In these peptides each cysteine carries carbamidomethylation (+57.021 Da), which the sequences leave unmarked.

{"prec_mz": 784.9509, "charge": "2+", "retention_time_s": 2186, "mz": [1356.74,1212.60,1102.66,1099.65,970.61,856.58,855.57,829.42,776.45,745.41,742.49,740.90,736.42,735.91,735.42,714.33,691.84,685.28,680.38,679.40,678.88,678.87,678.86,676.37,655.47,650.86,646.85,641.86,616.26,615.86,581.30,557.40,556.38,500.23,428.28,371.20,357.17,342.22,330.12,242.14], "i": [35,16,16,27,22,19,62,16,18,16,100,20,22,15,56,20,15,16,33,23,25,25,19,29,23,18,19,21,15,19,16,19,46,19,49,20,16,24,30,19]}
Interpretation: VLGAEEDISVKPIAK
Confidence: 99%
Calculated monoisotopic mass: 1567.8821 Da | Mass error: +3.3 ppm | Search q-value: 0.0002 | Source protein: protein-synthesizing GTPase (NEF87_003956, A0ABY6HYL8) | Observed mass: 1567.887 Da | Order not shown by the fragments: G3-E5, S9-V10, P12-I13, A14-K15
Assigned peaks:
y4	428.28
y5	556.38
y7	742.49
y8	855.57
y9	970.61
y10	1099.65
y13	1356.74
y13^2+	678.87
y14^2+	735.42
b7	714.33
b13^2+	676.37
b6-H2O	581.30

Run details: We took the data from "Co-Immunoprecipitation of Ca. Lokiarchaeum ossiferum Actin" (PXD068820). Species: Candidatus Lokiarchaeum ossiferum. Sample conditions: material: formaldehyde-crosslinked cell lysate; treatment: anti-Lokiactin antibody pull-down; extract: immunoprecipitation, on-bead digest. Peptides were produced with trypsin as the protease. Acquisition instrument: timsTOF HT.